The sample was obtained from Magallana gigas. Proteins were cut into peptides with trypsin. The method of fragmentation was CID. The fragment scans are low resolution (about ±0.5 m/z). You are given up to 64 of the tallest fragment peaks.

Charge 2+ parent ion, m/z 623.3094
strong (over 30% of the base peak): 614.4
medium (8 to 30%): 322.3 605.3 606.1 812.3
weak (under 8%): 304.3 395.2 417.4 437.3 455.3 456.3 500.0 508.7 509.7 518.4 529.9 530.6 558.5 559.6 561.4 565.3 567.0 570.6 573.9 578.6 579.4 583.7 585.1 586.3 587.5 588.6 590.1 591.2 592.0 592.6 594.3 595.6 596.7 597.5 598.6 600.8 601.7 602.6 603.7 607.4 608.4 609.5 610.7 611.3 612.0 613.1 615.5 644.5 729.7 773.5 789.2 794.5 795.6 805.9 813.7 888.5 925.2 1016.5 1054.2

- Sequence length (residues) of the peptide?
  Length: 10 residues.

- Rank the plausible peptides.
  QTQDENLLER
Estimated confidence: very high, 99%
Could also be: nothing close

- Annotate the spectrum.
  304.3: y2 | 417.4: y3 | 456.3: b4-NH3 | 530.6: y4 | 614.4: parent-H2O 2+ | 644.5: y5 | 773.5: y6 | 812.3: b7-NH3 | 888.5: y7